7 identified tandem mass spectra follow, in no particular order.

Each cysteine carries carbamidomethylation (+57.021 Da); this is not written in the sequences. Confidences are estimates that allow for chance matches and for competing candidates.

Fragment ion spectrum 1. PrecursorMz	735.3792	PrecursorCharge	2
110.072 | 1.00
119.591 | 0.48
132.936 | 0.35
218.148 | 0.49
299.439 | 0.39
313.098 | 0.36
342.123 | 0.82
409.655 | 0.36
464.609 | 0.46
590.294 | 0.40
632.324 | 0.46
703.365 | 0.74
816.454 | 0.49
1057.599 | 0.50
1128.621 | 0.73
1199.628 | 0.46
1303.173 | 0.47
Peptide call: M(ox)GHAGAIIAGGKGDAK (prob. 90%)
Calculated mass: 1468.7456 Da; Error: -1.2 ppm; Explained intensity: 58%; Bond coverage: 6 of 15; Stretches of unproven order: M1-H3, G5-I7, G10-D14, A15-K16
Interpreted peaks:
- 110.072: imm(H)
- 342.123: b3
- 703.365: y8
- 1128.621: y13
- 1057.599: y12
- 816.454: y9
- 218.148: y2
- 632.324: y7

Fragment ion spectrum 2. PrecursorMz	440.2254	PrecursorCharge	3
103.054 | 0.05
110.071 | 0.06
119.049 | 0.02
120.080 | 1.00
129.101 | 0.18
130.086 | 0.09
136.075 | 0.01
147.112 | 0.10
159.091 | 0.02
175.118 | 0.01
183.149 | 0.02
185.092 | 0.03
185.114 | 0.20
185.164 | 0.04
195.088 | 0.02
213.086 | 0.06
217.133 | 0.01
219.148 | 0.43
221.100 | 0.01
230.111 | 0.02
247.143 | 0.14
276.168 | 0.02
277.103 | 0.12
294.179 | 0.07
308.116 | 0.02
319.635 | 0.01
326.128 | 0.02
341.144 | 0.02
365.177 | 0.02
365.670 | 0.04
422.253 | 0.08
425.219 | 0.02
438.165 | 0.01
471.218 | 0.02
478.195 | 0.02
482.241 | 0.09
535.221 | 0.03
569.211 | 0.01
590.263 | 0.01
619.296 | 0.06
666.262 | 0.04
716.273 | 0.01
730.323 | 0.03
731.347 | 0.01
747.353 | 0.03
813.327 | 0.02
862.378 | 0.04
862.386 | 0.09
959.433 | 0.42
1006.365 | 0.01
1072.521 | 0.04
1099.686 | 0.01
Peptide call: FVLPDQHGMFK (prob. 99%)
Calculated mass: 1317.6540 Da; Error: +0.3 ppm; Explained intensity: 80%; Bond coverage: 9 of 10; Stretches of unproven order: F1-V2
Interpreted peaks:
- 120.080: imm(F)
- 219.148: a2
- 959.433: y8
- 129.101: y1-H2O
- 247.143: b2
- 147.112: y1
- 482.241: y4
- 862.386: y7
- 130.086: y1-NH3
- 294.179: y2
- 110.071: imm(H)
- 619.296: y5
- 213.086: int(PD)
- 1072.521: y9
- 365.670: y6-NH3²⁺
- 666.262: int(PDQHGM)
- 535.221: int(PDQHG)
- 747.353: y6
- 730.323: y6-NH3
- 185.092: int(PD-CO)
- 341.144: int(PDQ)
- 276.168: y2-H2O
- 425.219: y3
- 471.218: y8-H2O²⁺
- 195.088: int(HG)
- 326.128: int(HGM)

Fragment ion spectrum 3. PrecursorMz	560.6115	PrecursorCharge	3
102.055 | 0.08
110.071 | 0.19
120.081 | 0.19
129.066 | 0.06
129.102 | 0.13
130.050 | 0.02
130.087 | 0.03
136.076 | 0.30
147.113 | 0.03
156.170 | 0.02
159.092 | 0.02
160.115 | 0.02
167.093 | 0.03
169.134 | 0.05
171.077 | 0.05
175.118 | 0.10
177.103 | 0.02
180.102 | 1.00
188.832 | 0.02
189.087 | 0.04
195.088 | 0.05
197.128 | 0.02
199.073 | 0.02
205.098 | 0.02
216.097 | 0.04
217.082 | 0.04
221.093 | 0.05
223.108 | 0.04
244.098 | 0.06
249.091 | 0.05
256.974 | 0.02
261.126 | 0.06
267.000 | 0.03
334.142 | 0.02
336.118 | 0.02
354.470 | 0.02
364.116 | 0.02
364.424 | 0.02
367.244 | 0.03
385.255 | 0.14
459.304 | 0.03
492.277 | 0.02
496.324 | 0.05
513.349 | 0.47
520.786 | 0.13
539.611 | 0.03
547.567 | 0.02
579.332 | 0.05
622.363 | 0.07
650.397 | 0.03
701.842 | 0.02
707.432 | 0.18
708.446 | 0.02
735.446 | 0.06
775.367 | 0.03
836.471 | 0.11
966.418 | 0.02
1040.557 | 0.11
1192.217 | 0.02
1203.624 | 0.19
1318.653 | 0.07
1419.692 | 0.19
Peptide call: IM(ox)TDYGFEGHPLRK (prob. 99%)
Calculated mass: 1678.8137 Da; Error: -0.6 ppm; Explained intensity: 59%; Bond coverage: 9 of 13; Stretches of unproven order: I1-M2, G9-H10, P11-R13
Interpreted peaks:
- 513.349: y4
- 136.076: imm(Y)
- 120.081: imm(F)
- 110.071: imm(H)
- 1203.624: y10
- 1419.692: y12
- 707.432: y6
- 520.786: y9²⁺
- 129.102: y1-H2O
- 836.471: y7
- 1040.557: y9
- 102.055: imm(E)
- 1318.653: y11
- 261.126: b2
- 195.088: int(GH)
- 221.093: int(YG)
- 496.324: y4-NH3
- 249.091: int(M(ox)T)
- 217.082: int(TD)
- 189.087: int(TD-CO)
- 147.113: y1
- 130.087: y1-NH3
- 367.244: int(PLR)
- 775.367: y13-NH3²⁺
- 167.093: int(GH-CO)
- 205.098: int(GF)
- 364.116: int(M(ox)TD)
- 197.128: b2-CH4SO
- 701.842: y12-NH3²⁺
- 492.277: y8²⁺
- 199.073: int(TD-H2O)
- 966.418: b9-CH4SO
- 336.118: int(DYG)
- 177.103: int(GF-CO)

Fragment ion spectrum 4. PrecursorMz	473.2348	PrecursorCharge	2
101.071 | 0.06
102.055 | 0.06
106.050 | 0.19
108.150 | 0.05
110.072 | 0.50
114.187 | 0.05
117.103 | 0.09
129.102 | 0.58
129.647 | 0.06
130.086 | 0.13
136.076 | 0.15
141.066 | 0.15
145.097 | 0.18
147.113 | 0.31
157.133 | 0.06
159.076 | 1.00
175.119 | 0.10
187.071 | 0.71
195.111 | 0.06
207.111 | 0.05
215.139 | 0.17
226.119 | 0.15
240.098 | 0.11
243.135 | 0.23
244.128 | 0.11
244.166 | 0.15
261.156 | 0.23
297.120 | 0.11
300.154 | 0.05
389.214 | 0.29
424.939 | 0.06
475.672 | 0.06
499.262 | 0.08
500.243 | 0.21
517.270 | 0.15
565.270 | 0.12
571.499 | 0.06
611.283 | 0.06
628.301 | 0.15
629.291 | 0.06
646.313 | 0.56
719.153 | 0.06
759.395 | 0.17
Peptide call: DALEQGANK (prob. 99%)
Calculated mass: 944.4563 Da; Error: -1.3 ppm; Explained intensity: 67%; Bond coverage: 6 of 8; Stretches of unproven order: D1-A2, G6-A7
Interpreted peaks:
- 159.076: a2
- 187.071: b2
- 129.102: y1-H2O
- 646.313: y6
- 147.113: y1
- 389.214: y4
- 261.156: y2
- 243.135: int(LE)
- 500.243: y5-NH3
- 759.395: y7
- 215.139: int(LE-CO)
- 517.270: y5
- 628.301: y6-H2O
- 130.086: y1-NH3
- 244.128: y2-NH3
- 102.055: imm(E)
- 195.111: y4²⁺
- 101.071: imm(Q)
- 629.291: y6-NH3
- 300.154: b3

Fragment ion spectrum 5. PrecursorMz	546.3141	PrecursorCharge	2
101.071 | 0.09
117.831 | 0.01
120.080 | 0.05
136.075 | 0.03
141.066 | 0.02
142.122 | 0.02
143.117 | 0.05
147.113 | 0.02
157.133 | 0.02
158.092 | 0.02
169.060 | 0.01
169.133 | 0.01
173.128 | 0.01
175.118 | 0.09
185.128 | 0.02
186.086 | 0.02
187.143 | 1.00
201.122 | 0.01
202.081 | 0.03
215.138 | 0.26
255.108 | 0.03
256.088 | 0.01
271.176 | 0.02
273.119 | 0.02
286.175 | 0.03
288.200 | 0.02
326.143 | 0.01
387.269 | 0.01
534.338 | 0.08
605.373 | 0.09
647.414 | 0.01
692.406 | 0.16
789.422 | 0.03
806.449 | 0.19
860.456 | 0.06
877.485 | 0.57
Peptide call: TLANSAFVIR (prob. 99%)
Calculated mass: 1090.6135 Da; Error: +0.1 ppm; Explained intensity: 90%; Bond coverage: 8 of 9; Stretches of unproven order: T1-L2
Interpreted peaks:
- 187.143: a2
- 877.485: y8
- 215.138: b2
- 806.449: y7
- 692.406: y6
- 175.118: y1
- 605.373: y5
- 534.338: y4
- 860.456: y8-NH3
- 120.080: imm(F)
- 255.108: int(ANS-H2O)
- 789.422: y7-NH3
- 286.175: b3
- 202.081: int(NS)
- 186.086: int(AN)
- 158.092: y1-NH3
- 288.200: y2
- 271.176: y2-NH3
- 273.119: int(ANS)
- 157.133: int(LA-CO)
- 185.128: int(LA)
- 387.269: y3

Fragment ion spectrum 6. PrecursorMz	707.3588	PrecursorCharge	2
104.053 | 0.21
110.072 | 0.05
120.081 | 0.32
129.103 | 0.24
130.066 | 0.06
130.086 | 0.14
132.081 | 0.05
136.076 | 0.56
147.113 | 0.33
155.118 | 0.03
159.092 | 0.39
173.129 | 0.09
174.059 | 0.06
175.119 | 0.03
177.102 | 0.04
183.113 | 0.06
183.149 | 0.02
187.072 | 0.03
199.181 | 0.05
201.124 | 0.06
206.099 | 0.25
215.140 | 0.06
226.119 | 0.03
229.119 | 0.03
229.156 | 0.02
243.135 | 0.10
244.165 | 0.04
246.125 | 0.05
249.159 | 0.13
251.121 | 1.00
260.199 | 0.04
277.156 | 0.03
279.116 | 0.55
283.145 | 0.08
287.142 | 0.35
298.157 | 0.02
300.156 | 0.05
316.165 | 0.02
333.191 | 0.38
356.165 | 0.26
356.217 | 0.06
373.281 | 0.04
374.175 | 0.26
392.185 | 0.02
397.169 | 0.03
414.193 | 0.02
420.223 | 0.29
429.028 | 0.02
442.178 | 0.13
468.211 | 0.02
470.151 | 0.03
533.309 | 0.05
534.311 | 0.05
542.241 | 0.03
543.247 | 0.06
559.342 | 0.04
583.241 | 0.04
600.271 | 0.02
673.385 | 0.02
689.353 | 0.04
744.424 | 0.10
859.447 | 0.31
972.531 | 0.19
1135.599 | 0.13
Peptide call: MFYLDANGELIK (prob. 99%)
Calculated mass: 1412.7010 Da; Error: +1.5 ppm; Explained intensity: 59%; Bond coverage: 9 of 11; Stretches of unproven order: M1-F2, G8-E9
Interpreted peaks:
- 251.121: a2
- 136.076: imm(Y)
- 279.116: b2
- 147.113: y1
- 120.081: imm(F)
- 859.447: y8
- 129.103: y1-H2O
- 104.053: imm(M)
- 972.531: y9
- 130.086: y1-NH3
- 249.159: int(YL-CO)
- 1135.599: y10
- 442.178: b3
- 744.424: y7
- 243.135: int(EL)
- 201.124: int(LD-CO)
- 356.217: int(ELI)
- 215.140: int(EL-CO)
- 300.156: int(LDA)
- 373.281: y3
- 559.342: y5
- 260.199: y2
- 277.156: int(YL)
- 187.072: int(DA)
- 229.119: int(LD)
- 673.385: y6

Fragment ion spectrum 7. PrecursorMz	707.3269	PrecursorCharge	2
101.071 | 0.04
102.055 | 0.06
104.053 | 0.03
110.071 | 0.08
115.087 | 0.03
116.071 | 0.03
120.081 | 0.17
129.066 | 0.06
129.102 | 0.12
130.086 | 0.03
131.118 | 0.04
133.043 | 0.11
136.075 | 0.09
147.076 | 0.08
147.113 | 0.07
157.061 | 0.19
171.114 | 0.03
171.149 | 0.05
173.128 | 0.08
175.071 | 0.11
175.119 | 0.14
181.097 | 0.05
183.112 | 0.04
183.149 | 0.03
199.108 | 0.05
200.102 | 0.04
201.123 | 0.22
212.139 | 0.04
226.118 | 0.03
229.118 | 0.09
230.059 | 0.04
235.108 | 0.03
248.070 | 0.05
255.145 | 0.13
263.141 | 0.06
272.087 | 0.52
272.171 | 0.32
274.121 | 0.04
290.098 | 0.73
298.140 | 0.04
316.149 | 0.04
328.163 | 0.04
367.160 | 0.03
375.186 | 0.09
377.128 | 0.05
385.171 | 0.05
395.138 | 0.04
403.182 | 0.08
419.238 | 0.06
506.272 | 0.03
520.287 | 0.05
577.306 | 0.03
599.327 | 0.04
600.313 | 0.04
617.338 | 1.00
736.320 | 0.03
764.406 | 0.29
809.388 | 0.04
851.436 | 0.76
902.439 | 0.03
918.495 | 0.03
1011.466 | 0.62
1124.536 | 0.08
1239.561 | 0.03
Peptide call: SSDLCSFPTFPR (prob. 99%)
Calculated mass: 1412.6395 Da; Error: -0.1 ppm; Explained intensity: 83%; Bond coverage: 10 of 11; Stretches of unproven order: none
Interpreted peaks:
- 617.338: y5
- 851.436: y7
- 290.098: b3
- 1011.466: y8
- 272.087: b3-H2O
- 272.171: y2
- 764.406: y6
- 201.123: int(DL-CO)
- 157.061: b2-H2O
- 120.081: imm(F)
- 175.119: y1
- 255.145: y2-NH3
- 133.043: imm(C(cam))
- 175.071: b2
- 375.186: a4
- 229.118: int(DL)
- 403.182: b4
- 1124.536: y9
- 147.076: a2
- 419.238: y3
- 377.128: int(CSF-H2O)
- 385.171: b4-H2O
- 520.287: y4
- 181.097: int(PT-H2O)
- 248.070: int(CS)
- 199.108: int(PT)
- 316.149: int(SDL)
- 395.138: int(CSF)
- 599.327: y5-H2O
- 230.059: int(CS-H2O)
- 298.140: int(SDL-H2O)
- 600.313: y5-NH3
- 274.121: int(LC)
- 171.114: int(PT-CO)
- 1239.561: y10
- 235.108: int(SF)

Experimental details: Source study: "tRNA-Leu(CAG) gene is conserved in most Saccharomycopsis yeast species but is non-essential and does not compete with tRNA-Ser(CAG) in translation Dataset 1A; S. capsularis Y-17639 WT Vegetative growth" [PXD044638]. The sample derives from Saccharomycopsis capsularis. Enzymatic digestion was performed using trypsin. The measurements were made on Q Exactive. The peak lists were processed by MaxQuant, which moves fragments of known charge to their 1+ m/z.